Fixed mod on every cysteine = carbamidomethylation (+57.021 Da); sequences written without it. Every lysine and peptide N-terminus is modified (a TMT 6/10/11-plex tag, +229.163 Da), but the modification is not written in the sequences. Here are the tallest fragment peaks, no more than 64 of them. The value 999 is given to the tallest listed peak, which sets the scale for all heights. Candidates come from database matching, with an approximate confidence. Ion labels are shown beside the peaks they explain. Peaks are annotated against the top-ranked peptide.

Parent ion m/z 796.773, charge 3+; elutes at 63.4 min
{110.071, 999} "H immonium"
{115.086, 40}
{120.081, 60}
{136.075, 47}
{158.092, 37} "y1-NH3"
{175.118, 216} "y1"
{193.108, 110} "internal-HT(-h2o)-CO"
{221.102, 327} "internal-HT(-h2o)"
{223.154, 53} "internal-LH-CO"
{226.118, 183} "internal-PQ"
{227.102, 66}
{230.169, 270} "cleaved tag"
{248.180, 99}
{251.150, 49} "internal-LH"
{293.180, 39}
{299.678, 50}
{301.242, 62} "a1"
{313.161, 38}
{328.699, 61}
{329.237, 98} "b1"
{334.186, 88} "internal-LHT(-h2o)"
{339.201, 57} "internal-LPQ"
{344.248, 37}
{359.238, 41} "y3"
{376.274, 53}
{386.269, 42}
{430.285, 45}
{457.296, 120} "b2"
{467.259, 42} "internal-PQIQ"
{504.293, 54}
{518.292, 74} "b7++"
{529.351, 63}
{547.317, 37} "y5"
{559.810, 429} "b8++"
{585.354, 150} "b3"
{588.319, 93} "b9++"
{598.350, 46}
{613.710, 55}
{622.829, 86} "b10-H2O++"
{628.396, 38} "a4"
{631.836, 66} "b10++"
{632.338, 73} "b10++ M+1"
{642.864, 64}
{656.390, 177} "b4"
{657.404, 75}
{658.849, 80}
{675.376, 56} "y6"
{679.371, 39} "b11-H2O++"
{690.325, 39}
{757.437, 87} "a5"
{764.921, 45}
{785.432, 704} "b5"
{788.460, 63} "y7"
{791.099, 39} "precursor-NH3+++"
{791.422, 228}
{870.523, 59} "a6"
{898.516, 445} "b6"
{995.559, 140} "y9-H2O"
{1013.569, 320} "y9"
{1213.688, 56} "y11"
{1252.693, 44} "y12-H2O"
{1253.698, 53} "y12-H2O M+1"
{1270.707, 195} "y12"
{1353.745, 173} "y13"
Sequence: VQQAELHT(-h2o)GSLPQIQSTALR
Estimated confidence: high, 90%
Alternatives: none
PTMs: dehydration on T8
Molecular formula: C101[13C]4H175N30[15N]O32
Monoisotopic mass: 2387.3124 Da
Explained intensity: 82%
Cleavages seen: 16 of 19
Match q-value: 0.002
From protein: Acetyl-CoA carboxylase 1 (Acaca, Q5SWU9)
Protein's organism: Mus musculus
Order not fixed by the main ion series: P12-Q13, S16-T17, A18-L19

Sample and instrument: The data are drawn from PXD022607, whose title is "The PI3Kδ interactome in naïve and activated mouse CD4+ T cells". Source species: Mus musculus. Recorded for this sample: material: CD4+ T cell blasts; extract: streptavidin affinity purification; mixed: p110δ-AviTag vs control pull-down, unstimulated vs TCR-stimulated. Protease: trypsin. Instrument used: Q Exactive Plus. Fragmentation used: HCD.